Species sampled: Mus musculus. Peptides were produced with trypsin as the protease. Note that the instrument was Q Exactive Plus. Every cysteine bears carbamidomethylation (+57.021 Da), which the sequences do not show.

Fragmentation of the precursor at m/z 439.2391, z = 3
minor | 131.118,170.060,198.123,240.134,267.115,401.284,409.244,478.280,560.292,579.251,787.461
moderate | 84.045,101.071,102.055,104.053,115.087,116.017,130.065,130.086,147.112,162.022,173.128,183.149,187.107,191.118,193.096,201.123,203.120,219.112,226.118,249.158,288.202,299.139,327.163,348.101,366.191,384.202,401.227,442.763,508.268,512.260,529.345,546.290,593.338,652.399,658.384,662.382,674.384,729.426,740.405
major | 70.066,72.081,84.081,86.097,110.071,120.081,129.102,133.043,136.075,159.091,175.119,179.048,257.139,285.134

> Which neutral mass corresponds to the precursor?
It is 1314.695 Da, since (m/z − 1.00728) × 3 gives that value.

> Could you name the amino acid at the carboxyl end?
R (arginine).

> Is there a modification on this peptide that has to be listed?
No reportable modification.

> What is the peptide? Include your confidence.
CSLAPLKEELR
Assignment confidence: almost certain

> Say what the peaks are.
- 70.066: imm(P)
- 84.045: imm(E-H2O)
- 84.081: imm(K-NH3)
- 86.097: imm(L/I)
- 102.055: imm(E)
- 133.043: a1
- 175.119: y1
- 288.202: y2
- 442.763: y7 2+
- 478.280: y8 2+
- 546.290: y4
- 674.384: y5
- 787.461: y6

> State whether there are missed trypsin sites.
Missed sites: 1, after K7.

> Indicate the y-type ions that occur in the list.
y1, y2, y4, y5, y6, y7 and y8.